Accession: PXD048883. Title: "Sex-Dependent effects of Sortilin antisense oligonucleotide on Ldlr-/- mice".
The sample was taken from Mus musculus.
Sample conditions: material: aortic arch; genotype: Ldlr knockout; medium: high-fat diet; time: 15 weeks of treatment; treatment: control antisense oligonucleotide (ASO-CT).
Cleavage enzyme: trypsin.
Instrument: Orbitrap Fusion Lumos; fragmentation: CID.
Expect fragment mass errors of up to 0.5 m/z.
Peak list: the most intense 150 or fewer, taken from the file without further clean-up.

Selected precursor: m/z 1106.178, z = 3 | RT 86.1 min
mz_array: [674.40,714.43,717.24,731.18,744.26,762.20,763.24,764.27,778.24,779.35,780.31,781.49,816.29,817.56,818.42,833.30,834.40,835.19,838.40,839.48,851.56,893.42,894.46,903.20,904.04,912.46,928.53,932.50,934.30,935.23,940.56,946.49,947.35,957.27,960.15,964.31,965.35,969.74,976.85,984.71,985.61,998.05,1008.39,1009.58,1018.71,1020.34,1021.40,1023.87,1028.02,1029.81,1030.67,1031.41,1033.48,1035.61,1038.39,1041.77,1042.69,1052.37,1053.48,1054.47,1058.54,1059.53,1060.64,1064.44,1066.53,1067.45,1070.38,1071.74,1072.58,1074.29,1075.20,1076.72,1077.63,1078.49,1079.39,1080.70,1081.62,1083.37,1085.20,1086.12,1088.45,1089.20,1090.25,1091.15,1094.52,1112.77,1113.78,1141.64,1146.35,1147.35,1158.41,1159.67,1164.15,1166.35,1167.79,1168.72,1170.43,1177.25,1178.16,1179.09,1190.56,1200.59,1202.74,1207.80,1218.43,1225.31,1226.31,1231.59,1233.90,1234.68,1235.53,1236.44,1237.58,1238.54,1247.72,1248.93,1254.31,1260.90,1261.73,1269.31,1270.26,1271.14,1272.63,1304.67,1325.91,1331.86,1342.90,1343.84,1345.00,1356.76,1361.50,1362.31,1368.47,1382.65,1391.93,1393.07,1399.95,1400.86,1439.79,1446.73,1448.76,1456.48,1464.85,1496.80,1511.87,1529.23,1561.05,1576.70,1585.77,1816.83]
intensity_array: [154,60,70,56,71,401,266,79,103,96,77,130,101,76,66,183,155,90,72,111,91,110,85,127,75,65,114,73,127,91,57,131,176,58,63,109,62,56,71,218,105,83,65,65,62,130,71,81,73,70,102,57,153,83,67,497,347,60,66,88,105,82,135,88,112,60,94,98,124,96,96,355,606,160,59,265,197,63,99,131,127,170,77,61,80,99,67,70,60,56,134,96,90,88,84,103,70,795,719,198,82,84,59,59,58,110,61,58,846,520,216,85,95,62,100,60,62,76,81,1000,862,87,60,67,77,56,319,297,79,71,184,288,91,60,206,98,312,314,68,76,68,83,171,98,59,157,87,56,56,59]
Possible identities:
- EMEENFALEAANYQDTIGRLQDEIQNM[+15.9949]K (very strong, 99%)
Modifications: oxidation on M27
Elemental formula: C139H218N38O52S2
Theoretical neutral mass: 3315.5024 Da
Backbone bonds with an ion: 12 of 27
Source protein: Vimentin (Vim, P20152)
Protein's organism: Mus musculus
Precursor neutral mass: 3315.512 Da
Residues the ladder does not order: E1-E4, Q14-Q21, E23-K28
Interpreted peaks:
y22++: 1269.31
y21++: 1233.90
y20++: 1177.25
y17++: 1041.77
b6-H2O: 762.20
y18++: 1076.72
y23++: 1342.90
y24++: 1399.95
y16++: 984.71
b7-H2O: 833.30
b8-NH3: 947.35
b8-H2O: 946.49
y15++: 903.20
y7: 893.42
b8: 964.31
y6: 778.24
y19++: 1112.77
b8 isotope: 965.35
y10-H2O: 1272.63